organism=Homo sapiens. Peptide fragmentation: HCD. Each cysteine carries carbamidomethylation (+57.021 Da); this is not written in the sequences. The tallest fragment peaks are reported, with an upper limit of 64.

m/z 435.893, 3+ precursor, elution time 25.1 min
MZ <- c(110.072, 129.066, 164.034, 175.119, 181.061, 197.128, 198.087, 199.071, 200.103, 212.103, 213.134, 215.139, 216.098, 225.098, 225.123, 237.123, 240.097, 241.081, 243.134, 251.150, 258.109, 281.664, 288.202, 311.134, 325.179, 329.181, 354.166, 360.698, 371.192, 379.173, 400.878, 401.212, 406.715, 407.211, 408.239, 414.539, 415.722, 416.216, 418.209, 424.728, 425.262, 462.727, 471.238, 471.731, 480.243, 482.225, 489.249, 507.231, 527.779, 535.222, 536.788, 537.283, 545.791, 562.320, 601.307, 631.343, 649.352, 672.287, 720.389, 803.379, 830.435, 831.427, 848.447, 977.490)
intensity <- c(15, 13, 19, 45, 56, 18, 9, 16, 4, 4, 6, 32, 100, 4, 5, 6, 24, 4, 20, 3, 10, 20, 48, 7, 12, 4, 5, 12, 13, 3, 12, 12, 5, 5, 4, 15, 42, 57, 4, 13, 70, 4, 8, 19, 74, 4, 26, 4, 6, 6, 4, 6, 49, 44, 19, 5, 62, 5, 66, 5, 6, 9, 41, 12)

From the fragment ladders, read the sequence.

The precursor's neutral mass is 1304.657 Da, given m/z 435.893 and charge 3+.

y fragments, read from the C-terminus, starting with one water and one proton (19.018):
y1 175.119: +156.101 = R
y2 288.202: +113.083 = L/I
y3 425.262: +137.060 = H
y4 562.320: +137.058 = H
y5 649.352: +87.032 = S
y6 720.389: +71.037 = A
y7 848.447: +128.058 = Q
y8 977.490: +129.043 = E
Spacing between the final y ion and MH+: 328.17 = an unread stretch

b ions in order from the N-terminus, measured from a proton (1.007):
b2 216.098: +215.091 = a gap that may be N + T, or Q + S (this step gives no order)
b3 329.181: +113.083 = L/I

Partial sequence: <gap 215.091>LEQASHHLR. Mass does not tell L from I, so L stands for either.

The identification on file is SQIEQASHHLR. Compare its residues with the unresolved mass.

215.091: SQ, 215.091 by calculation
Whole peptide: calculated 1304.659 Da, measured 1304.657.

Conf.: confident, 99%
Identified fragments: imm H at 110.072 | y1 at 175.119 | b2-H2O at 198.087 | b2-NH3 at 199.071 | int QA at 200.103 | y3++ at 213.134 | int IE-CO at 215.139 | b2 at 216.098 | int SH at 225.098 | int IE-H2O at 225.123 | int EQ-H2O at 240.097 | int IE at 243.134 | int HL at 251.150 | int EQ at 258.109 | y4++ at 281.664 | y2 at 288.202 | y5++ at 325.179 | b3 at 329.181 | y6++ at 360.698 | int QIE at 371.192 | y3-NH3 at 408.239 | y7-H2O++ at 415.722 | y7-NH3++ at 416.216 | y7++ at 424.728 | y3 at 425.262 | y8-H2O++ at 480.243 | y8++ at 489.249 | y9-H2O++ at 536.788 | y9-NH3++ at 537.283 | y9++ at 545.791 | y4 at 562.320 | y10-NH3++ at 601.307 | y5-H2O at 631.343 | y5 at 649.352 | y6 at 720.389 | y7-H2O at 830.435 | y7-NH3 at 831.427 | y7 at 848.447 | y8 at 977.490